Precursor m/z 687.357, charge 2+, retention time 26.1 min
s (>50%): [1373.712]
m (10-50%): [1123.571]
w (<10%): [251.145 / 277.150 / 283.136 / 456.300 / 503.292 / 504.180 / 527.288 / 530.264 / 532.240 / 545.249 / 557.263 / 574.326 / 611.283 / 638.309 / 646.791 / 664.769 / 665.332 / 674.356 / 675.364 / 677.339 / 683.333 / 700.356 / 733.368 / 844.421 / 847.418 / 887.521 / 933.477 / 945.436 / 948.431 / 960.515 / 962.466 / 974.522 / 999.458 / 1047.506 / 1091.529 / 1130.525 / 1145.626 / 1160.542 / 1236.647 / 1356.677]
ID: HIYLFPVNGGEK
Reliability: fairly high
Modifications: none
Matched intensity: 74%
From protein: dipeptidyl-peptidase IV (PDIGIT_LOCUS1845, A0A9W4XQD6)
Position in protein: 377-388
Taxon: Periconia digitata
Residues the ladder does not order: P6-K12
Fragment assignments:
m/z 1373.712: parent+
m/z 1123.571: y10+
m/z 700.356: y7+
m/z 847.418: y8+
m/z 960.515: y9+
m/z 527.288: b4+
m/z 683.333: y7-NH3+
m/z 1236.647: y11+
m/z 674.356: b5+
m/z 251.145: b2+

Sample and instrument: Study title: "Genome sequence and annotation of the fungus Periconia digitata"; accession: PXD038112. The sample was obtained from Periconia digitata. Sample conditions: strain: Y3 (CNCM I-4278); material: mycelium. Proteins were cut into peptides with trypsin. The instrument in this experiment was timsTOF Pro.